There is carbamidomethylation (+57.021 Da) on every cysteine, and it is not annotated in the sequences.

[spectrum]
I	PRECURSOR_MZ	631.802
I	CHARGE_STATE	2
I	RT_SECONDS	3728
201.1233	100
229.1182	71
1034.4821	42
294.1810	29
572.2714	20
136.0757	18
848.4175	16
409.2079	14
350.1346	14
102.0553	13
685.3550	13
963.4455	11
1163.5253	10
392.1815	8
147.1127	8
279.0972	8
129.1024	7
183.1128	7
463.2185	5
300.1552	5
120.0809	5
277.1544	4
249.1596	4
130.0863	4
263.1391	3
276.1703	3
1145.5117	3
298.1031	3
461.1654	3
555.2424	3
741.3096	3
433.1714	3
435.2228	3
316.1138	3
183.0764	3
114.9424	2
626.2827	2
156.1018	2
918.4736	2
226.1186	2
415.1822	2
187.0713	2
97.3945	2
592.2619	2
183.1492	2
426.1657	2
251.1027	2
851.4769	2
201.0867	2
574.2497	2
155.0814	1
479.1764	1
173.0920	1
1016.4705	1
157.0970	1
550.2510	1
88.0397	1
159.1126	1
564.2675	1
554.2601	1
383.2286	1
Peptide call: VEDAYDYLFK
Confidence in the match: toss-up, 50%
Could also be: VEADYDYLFK - toss-up, 45%
These differ by one swap of neighbours.
Peak labels, taking the likeliest candidate:
- y1 +K, 147.1127
- y2 +F, 294.1810
- y5 +DYL, 685.3550
- y6 +Y, 848.4175
- y8 +DA, 1034.4821
- y9 +E, 1163.5253
- b2 +VE, 229.1182
- b4 +DA, 415.1822
- y1-H2O, 129.1024
- y1-NH3, 130.0863
- y2-H2O, 276.1703
- y2-NH3, 277.1544
- y8-H2O, 1016.4705
- y9-H2O, 1145.5117
- a2, 201.1233
- int DA, 187.0713
- int YD-CO, 251.1027
- int YD, 279.0972
- int EDA-H2O, 298.1031
- int EDA, 316.1138
- int DAY, 350.1346
- int DYL, 392.1815
- int EDAY, 479.1764
- int YDYL, 555.2424
- imm D, 88.0397
- imm E, 102.0553
- imm F, 120.0809
- imm Y, 136.0757

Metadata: The origin of the sample is Porites lobata. Coral host S9 fraction in 6 M urea, centrifuged to remove zooxanthellae; reduced, alkylated, trypsin-digested; nanoLC C18 (5-35% acetonitrile, 90 min) on Q Exactive, top-20 DDA, triplicate injections, QC every 5th injection. The peptides result from digestion with trypsin. MS instrument: Q Exactive | fragmentation: HCD.